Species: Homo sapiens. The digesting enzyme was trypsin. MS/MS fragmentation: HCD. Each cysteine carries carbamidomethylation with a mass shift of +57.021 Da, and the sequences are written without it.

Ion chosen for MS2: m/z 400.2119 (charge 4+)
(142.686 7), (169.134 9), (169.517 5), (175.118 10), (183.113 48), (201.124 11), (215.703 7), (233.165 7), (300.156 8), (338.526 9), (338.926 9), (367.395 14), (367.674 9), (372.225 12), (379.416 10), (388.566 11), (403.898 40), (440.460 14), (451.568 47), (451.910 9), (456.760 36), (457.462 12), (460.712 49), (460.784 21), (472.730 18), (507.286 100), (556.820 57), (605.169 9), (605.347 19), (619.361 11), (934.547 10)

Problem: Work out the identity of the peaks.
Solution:
| m/z | ion |
|---|---|
| 175.118 | y1 |
| 619.361 | y5 |
| 456.760 | y7^2+ |
| 507.286 | y8^2+ |
| 338.526 | y8^3+ |
| 556.820 | y9^2+ |
| 605.347 | y10^2+ |
| 403.898 | y10^3+ |
| 201.124 | a2 |

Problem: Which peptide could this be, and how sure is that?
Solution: EVCPVTHRPALYR
How sure: 0.99